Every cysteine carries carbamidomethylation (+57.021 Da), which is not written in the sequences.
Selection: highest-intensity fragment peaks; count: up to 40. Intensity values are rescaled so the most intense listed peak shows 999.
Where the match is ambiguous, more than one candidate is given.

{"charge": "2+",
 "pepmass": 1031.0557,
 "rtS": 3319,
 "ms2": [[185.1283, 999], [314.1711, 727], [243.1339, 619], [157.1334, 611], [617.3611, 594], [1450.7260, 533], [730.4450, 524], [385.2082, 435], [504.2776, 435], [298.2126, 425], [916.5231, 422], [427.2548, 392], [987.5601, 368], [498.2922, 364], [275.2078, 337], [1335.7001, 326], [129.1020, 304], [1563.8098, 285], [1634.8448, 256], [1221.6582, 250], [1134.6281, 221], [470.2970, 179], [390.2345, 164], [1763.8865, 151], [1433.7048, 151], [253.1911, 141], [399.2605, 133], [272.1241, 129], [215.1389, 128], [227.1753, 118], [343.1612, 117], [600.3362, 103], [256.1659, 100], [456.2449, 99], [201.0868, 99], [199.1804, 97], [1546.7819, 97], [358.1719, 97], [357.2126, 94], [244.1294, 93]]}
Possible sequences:
1. AIIEALDNSFAWLLNDKK: high
Mods: none; Formula: C95H149N23O28; Monoisotopic mass: 2060.0942 Da; Intensity explained: 92%; Backbone bonds with an ion: 15 of 17; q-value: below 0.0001; Protein match: Glucose-6-phosphate isomerase (pgi, A0A2G9IE43); Residues: 90-107; Observed mass: 2060.097 Da; Order not fixed by the main ion series: A1-I2
Labelled peaks:
129.1020 → y1-H2O+
157.1334 → a2+
185.1283 → b2+
199.1804 → int. II-CO
201.0868 → int. EA
215.1389 → int. IE-CO
227.1753 → int. II
243.1339 → int. IE
244.1294 → int. DK
275.2078 → y2+
298.2126 → b3+
314.1711 → int. IEA
343.1612 → int. LDN
358.1719 → int. NDK
390.2345 → y3+
399.2605 → a4+
427.2548 → b4+
456.2449 → int. LLND
470.2970 → a5+
498.2922 → b5+
504.2776 → y4+
600.3362 → y5-NH3+
617.3611 → y5+
730.4450 → y6+
916.5231 → y7+
987.5601 → y8+
1134.6281 → y9+
1221.6582 → y10+
1335.7001 → y11+
1433.7048 → y12-NH3+
1450.7260 → y12+
1546.7819 → y13-NH3+
1563.8098 → y13+
1634.8448 → y14+
1763.8865 → y15+

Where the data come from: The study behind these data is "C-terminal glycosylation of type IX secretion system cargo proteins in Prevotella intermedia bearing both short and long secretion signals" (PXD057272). The analysed material came from Prevotella intermedia ATCC 25611 = DSM 20706. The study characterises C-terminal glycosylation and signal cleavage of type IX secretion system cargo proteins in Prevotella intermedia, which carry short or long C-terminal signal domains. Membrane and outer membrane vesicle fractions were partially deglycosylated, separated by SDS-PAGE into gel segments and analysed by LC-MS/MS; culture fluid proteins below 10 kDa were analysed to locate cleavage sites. Digestion enzyme: trypsin. Note that the instrument was Orbitrap Fusion Lumos.